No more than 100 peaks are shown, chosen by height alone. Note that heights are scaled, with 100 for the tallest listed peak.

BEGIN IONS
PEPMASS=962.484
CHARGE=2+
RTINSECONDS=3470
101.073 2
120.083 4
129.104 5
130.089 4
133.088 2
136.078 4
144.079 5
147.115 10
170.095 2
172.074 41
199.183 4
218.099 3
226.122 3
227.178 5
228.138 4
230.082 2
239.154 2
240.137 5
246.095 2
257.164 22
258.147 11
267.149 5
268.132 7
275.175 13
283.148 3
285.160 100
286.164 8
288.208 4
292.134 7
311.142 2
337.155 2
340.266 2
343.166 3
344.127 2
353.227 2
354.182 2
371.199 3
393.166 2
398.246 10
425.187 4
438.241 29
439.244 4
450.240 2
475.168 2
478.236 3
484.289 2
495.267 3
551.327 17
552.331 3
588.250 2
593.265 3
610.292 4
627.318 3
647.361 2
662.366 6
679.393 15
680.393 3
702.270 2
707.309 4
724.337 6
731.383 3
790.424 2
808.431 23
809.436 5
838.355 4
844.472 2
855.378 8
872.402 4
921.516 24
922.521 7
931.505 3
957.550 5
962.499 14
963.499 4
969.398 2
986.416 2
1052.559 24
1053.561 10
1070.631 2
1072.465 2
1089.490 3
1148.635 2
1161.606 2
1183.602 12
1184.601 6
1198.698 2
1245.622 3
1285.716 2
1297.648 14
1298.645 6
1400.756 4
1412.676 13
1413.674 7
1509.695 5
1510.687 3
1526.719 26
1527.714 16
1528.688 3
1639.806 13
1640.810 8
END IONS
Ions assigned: imm. Q (101.073) | y1-H2O (129.104) | y1-NH3 (130.089) | imm. Y (136.078) | a2 (144.079) | y1 (147.115) | b2 (172.074) | internal LL-CO (199.183) | internal NM-CO (218.099) | internal LL (227.178) | internal LN (228.138) | internal ND (230.082) | internal NM (246.095) | a3 (257.164) | y2-NH3 (258.147) | b3-H2O (267.149) | b3-NH3 (268.132) | y2 (275.175) | b3 (285.160) | b3 iso1 (286.164) | internal YQ (292.134) | internal LND (343.166) | internal NDN (344.127) | internal LEQ (371.199) | b4 (398.246) | y3 (438.241) | y3 iso1 (439.244) | internal NDNM (475.168) | b5-NH3 (495.267) | y4 (551.327) | y4 iso1 (552.331) | b6-NH3 (610.292) | b6 (627.318) | y5-NH3 (662.366) | y5 (679.393) | y5 iso1 (680.393) | b7-NH3 (724.337) | y6-H2O (790.424) | y6 (808.431) | y6 iso1 (809.436) | b8-NH3 (855.378) | b8 (872.402) | y7 (921.516) | y7 iso1 (922.521) | b9-NH3 (986.416) | y8 (1052.559) | y8 iso1 (1053.561) | y9 (1183.602) | y9 iso1 (1184.601) | y10 (1297.648) | y10 iso1 (1298.645) | y11 (1412.676) | y11 iso1 (1413.674) | y12-NH3 (1509.695) | y12-NH3 iso1 (1510.687) | y12 (1526.719) | y12 iso1 (1527.714) | y13 (1639.806) | y13 iso1 (1640.810)
Suggested sequence: NGLLNDNMMLEQLYQK
Confidence in the match: high
Formula: C82H134N22O27S2
Calculated mass: 1922.9230 Da
Explained intensity: 83%
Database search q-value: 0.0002
Precursor neutral mass: 1922.953 Da
Order not shown by the fragments: N1-G2

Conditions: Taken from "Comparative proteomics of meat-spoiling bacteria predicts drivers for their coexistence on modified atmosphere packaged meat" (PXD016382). Protease: trypsin. The mass spectrometer used was Q Exactive HF-X, with HCD as the fragmentation method.